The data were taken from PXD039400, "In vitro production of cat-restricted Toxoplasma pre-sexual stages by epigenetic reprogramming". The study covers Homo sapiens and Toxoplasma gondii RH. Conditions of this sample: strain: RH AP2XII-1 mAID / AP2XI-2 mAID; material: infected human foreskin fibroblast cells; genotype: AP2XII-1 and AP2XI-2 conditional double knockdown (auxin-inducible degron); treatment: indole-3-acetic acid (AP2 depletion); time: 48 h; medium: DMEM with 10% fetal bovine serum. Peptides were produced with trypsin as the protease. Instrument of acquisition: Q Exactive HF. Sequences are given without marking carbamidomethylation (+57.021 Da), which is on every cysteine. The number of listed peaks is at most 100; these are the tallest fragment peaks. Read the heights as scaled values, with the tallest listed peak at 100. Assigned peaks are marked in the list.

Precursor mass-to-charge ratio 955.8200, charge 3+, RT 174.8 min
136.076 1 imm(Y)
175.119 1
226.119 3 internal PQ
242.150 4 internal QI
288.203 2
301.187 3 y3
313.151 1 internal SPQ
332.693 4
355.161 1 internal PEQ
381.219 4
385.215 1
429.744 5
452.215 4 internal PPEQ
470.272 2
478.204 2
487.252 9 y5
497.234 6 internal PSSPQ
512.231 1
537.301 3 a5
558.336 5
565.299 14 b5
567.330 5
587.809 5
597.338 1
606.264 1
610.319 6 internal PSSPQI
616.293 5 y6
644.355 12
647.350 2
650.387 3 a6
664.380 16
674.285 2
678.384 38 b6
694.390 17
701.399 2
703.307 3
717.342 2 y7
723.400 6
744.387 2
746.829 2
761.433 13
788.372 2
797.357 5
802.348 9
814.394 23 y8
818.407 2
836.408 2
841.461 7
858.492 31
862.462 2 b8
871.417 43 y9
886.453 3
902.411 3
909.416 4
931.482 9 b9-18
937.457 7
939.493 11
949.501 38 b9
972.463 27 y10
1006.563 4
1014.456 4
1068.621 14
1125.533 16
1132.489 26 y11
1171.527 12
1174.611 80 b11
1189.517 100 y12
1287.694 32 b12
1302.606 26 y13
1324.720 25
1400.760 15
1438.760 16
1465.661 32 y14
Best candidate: IPPEQIPSSPQIIYLGCTGPTEGEGPK
How sure: 98%
Molecular formula: C127H201N31O42S
Precursor error: +4.0 ppm
Bond coverage: 17 of 26
Protein's organism: Toxoplasma gondii
Neutral mass: 2864.438 Da
Residues whose order the peaks leave open: I1-Q5, P7-S8, P10-Q11, G23-E24, G25-K27